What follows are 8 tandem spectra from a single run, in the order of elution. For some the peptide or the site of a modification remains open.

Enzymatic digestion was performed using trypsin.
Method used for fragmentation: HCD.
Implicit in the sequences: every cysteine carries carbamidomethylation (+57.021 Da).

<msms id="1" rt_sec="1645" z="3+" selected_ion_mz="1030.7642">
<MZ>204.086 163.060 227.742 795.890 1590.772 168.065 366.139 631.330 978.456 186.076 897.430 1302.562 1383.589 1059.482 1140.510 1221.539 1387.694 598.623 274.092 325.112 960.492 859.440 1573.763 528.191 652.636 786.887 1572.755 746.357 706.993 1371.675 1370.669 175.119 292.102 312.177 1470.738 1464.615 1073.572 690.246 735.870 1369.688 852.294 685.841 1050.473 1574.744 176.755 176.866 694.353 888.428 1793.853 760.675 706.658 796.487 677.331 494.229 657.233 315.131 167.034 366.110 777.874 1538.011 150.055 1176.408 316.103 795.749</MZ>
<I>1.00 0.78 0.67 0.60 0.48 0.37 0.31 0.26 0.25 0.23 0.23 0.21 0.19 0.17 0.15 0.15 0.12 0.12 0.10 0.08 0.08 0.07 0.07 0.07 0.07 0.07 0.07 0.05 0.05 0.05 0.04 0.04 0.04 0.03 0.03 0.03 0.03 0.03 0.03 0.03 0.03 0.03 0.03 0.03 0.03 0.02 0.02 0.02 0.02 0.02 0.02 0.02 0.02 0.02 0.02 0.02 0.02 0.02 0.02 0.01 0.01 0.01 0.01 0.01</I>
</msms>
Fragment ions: y1 175.119, y2 312.177, y5 631.330, y6 746.357, y7 859.440, y8 960.492, y9 1073.572, b3 315.131, oxonium HexNAc-2H2O 168.065, oxonium HexNAc-H2O 186.076, oxonium HexNAc 204.086, oxonium HexHexNAc 366.139, oxonium Hex2HexNAc 528.191, Y2+++ 598.623, Y3+++ 652.636, Y0++ 694.353, Y4+++ 706.658, Y5+++ 760.675, Y1++ 795.890, Y2++ 897.430, Y3++ 978.456, Y5++ 1140.510, Y0 1387.694, Y1 1590.772, Y2 1793.853
Candidates, best first:
1. EANLTLDGYVHR plus an N-glycan near 1703 Da; its composition is open	90%

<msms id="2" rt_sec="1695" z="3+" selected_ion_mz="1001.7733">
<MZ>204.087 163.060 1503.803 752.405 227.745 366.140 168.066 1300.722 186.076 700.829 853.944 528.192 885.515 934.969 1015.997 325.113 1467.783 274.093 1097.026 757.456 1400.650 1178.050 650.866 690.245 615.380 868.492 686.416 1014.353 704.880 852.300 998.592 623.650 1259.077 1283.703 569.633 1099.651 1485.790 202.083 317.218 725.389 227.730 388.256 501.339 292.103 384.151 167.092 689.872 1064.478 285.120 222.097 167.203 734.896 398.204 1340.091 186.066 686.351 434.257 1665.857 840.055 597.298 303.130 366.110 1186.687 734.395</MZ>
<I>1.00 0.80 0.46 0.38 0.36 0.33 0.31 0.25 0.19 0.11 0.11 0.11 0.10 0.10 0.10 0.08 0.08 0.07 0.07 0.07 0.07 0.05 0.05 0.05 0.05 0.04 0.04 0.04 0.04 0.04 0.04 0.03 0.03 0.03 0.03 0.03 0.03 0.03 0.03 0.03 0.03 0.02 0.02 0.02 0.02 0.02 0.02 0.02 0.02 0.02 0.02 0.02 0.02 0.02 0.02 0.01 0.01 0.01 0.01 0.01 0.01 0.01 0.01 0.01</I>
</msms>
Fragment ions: y3 317.218, y4 388.256, y5 501.339, y6 615.380, y7 686.416, y8 757.456, y9 885.515, y10 998.592, y11 1099.651, y12 1186.687, b2 202.083, b3 303.130, b7 686.351, y9-NH3 868.492, b3-H2O 285.120, b4-H2O 398.204, b6-H2O 597.298, oxonium HexNAc-2H2O 168.066, oxonium HexNAc-H2O 186.076, oxonium HexNAc 204.087, oxonium HexHexNAc 366.140, oxonium Hex2HexNAc 528.192, Y2+++ 569.633, Y3+++ 623.650, Y0++ 650.866, Y1++ 752.405, Y2++ 853.944, Y3++ 934.969, Y4++ 1015.997, Y5++ 1097.026, Y0 1300.722, Y1 1503.803
Candidates, best first:
1. NSTIQAANLAGLK plus an N-glycan near 1703 Da; its composition is open	90%

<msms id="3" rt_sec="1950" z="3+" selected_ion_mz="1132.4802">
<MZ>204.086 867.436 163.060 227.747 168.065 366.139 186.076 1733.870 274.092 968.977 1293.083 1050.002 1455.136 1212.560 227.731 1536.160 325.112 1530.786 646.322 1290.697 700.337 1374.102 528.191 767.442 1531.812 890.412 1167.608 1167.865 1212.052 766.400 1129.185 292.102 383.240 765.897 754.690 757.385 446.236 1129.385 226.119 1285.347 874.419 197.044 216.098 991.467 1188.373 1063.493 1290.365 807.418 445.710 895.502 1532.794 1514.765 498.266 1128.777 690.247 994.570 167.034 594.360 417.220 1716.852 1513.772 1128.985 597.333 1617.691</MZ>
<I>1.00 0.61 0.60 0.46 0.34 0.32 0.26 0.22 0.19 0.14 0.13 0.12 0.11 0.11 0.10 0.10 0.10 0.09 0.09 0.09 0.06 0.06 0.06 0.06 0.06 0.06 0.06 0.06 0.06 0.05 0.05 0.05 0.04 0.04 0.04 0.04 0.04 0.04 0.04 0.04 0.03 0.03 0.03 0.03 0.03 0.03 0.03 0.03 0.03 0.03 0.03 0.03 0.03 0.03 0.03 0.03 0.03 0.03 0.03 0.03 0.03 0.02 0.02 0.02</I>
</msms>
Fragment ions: y3 383.240, y4 498.266, y5 597.333, y7 767.442, y8 895.502, y9 994.570, b2 216.098, oxonium HexNAc-2H2O 168.065, oxonium HexNAc-H2O 186.076, oxonium HexNAc 204.086, oxonium HexHexNAc 366.139, oxonium Hex2HexNAc 528.191, Y2+++ 646.322, Y3+++ 700.337, Y0++ 765.897, Y1++ 867.436, Y2++ 968.977, Y3++ 1050.002, Y5++ 1212.052, Y0 1530.786, Y1 1733.870, Y0++ M+1 766.400, Y5++ M+1 1212.560
Candidates, best first:
1. TNSSFVQGLVDHVK plus an N-glycan near 1865 Da; its composition is open	90%

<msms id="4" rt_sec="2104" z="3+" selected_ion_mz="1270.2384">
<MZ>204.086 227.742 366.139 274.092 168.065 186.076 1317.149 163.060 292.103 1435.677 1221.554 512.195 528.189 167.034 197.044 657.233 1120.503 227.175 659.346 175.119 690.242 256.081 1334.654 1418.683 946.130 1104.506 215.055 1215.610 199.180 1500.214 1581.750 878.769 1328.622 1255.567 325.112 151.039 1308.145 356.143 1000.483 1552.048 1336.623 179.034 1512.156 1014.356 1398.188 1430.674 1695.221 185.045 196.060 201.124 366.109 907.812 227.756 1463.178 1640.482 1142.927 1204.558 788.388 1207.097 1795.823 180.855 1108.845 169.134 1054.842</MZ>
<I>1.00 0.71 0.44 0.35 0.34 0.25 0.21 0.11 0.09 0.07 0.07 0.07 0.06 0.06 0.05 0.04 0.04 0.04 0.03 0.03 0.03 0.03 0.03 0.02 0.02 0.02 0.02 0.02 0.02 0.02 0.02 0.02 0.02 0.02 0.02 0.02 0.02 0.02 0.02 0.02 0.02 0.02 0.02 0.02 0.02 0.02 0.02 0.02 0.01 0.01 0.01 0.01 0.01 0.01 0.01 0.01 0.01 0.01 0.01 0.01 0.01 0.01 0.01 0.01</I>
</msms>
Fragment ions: y1 175.119, y5 659.346, y6 788.388, y9 1120.503, y10 1221.554, y12 1435.677, b2 227.175, a2 199.180, oxonium HexNAc-2H2O 168.065, oxonium HexNAc-H2O 186.076, oxonium HexNAc 204.086, oxonium HexHexNAc 366.139, oxonium Hex2HexNAc 528.189, Y2+++ 946.130, Y0++ 1215.610, Y1++ 1317.149, internal IS 201.124, internal PEE 356.143
Candidates, best first:
1. IIISPEENVTLTCTAENQLER plus an N-glycan near 1378 Da; its composition is open	90%

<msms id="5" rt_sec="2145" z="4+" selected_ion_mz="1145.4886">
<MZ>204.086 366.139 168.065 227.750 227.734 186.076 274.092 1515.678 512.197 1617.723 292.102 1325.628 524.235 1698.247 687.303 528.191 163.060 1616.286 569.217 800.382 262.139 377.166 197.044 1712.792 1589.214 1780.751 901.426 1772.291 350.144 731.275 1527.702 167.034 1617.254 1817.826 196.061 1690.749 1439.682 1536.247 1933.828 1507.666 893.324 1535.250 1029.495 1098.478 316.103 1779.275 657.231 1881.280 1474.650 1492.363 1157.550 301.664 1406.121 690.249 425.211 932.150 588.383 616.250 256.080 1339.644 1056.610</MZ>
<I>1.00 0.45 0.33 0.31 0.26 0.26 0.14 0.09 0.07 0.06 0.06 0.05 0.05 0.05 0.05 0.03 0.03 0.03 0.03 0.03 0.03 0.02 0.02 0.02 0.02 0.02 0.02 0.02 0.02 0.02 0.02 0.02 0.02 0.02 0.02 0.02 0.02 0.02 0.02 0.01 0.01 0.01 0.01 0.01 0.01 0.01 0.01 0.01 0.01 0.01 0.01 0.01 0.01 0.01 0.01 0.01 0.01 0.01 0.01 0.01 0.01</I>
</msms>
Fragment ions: y2 262.139, y3 377.166, y4 524.235, y5 687.303, y6 800.382, y7 901.426, y8 1029.495, y9 1157.550, y11 1325.628, y12 1439.682, y14 1712.792, b10-NH3 1098.478, oxonium HexNAc-2H2O 168.065, oxonium HexNAc-H2O 186.076, oxonium HexNAc 204.086, oxonium NeuAc-H2O 274.092, oxonium NeuAc 292.102, oxonium HexHexNAc 366.139, oxonium Hex2HexNAc 528.191, oxonium HexHexNAcNeuAc 657.231, Y1++ 1515.678, Y3++ 1698.247, Y4++ 1779.275
Candidates, best first:
1. VDQNDNTSLQWSNPAQQTLYFDDK with an N-glycan of about 1752 Da, composition not settled	90%

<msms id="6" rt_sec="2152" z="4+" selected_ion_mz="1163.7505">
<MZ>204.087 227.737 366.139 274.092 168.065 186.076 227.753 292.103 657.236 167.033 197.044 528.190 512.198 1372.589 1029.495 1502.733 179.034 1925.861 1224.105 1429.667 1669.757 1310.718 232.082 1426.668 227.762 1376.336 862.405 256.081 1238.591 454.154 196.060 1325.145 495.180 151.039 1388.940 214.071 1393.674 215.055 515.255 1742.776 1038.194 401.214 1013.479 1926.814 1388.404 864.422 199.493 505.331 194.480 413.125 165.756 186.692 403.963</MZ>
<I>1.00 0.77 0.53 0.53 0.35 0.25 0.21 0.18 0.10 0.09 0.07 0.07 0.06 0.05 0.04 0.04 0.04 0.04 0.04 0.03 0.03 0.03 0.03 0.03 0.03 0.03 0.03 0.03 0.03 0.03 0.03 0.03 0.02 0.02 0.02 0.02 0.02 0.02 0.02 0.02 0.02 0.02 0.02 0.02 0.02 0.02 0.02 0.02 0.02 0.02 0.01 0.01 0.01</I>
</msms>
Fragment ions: none made
Candidates, best first: none found

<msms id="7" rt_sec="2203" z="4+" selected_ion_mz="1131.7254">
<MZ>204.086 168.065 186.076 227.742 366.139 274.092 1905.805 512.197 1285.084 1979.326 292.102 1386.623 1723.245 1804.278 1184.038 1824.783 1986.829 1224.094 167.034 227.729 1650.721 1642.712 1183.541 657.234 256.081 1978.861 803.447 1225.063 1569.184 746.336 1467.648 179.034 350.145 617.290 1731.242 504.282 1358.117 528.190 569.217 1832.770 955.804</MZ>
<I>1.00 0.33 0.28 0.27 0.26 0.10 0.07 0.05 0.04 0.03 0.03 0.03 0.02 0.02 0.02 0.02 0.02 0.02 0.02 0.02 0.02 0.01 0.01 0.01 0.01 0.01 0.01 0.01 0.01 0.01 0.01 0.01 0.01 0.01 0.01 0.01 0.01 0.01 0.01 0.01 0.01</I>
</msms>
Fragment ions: y5 617.290, y6 746.336, b4 504.282, b6 803.447, oxonium HexNAc-2H2O 168.065, oxonium HexNAc-H2O 186.076, oxonium HexNAc 204.086, oxonium NeuAc-H2O 274.092, oxonium NeuAc 292.102, oxonium HexHexNAc 366.139, oxonium Hex2HexNAc 528.190, oxonium HexHexNAcNeuAc 657.234, Y0++ 1183.541, Y1++ 1285.084, Y2++ 1386.623, Y3++ 1467.648, Y0++ M+1 1184.038
Candidates, best first:
1. FKLDWLGNCSGLNDESYGYK carrying about 2158 Da of N-glycan of unsettled composition	90%

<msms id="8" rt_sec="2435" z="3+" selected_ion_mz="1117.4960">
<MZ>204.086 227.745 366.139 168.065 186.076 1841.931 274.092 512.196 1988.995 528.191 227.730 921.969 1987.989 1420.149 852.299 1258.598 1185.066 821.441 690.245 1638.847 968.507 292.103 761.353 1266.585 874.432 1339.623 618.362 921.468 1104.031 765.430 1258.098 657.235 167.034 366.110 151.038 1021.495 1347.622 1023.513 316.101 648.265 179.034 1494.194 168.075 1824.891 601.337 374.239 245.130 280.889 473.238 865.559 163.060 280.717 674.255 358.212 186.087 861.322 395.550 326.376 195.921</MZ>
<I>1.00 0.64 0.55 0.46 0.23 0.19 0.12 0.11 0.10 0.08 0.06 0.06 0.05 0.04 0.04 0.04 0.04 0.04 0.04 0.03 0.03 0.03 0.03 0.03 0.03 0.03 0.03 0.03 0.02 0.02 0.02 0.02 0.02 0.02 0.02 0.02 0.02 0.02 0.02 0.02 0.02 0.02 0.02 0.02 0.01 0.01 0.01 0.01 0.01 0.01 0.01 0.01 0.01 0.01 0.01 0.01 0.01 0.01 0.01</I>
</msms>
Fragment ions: y3 374.239, y5 618.362, y6 765.430, b6 648.265, b7 761.353, b8 874.432, b9 1021.495, y5-NH3 601.337, oxonium HexNAc-2H2O 168.065, oxonium HexNAc-H2O 186.076, oxonium HexNAc 204.086, oxonium HexHexNAc 366.139, oxonium HexHexNAcFuc 512.196, oxonium Hex2HexNAc 528.191, Y1++ 921.468, Y3++ 1104.031, Y4++ 1185.066, Y0 1638.847, Y1 1841.931, Y1+Fuc 1987.989, internal FP 245.130, internal IFP 358.212, Y1++ M+1 921.969, Y1+Fuc M+1 1988.995
Candidates, best first:
1. MTQESALIFPFLNK carrying about 1712 Da of N-glycan of unsettled composition	90%